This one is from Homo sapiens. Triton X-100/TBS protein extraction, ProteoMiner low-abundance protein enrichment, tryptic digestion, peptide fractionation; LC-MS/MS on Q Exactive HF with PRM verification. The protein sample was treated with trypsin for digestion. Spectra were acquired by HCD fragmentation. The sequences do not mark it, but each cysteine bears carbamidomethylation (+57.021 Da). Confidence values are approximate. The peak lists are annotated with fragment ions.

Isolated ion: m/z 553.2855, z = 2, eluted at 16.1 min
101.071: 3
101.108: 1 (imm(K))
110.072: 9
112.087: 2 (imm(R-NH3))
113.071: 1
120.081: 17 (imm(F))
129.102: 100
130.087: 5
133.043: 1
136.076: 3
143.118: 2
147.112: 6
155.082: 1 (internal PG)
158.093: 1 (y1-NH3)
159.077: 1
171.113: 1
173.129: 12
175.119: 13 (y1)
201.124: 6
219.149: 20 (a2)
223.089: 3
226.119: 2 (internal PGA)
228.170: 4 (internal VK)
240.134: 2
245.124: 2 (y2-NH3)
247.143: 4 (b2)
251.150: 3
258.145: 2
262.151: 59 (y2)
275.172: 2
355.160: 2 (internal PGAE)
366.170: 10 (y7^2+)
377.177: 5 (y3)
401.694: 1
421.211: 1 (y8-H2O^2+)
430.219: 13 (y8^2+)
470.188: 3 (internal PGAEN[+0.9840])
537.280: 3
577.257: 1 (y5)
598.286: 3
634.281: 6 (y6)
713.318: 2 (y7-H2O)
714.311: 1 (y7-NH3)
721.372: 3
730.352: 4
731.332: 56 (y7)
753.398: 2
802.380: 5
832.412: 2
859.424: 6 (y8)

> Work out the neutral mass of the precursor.
The value is 1104.556 Da, the product of (m/z − 1.00728) and 2.

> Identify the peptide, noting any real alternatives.
FVKPGAEN[+0.9840]SR (secure)

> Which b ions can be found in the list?
b2.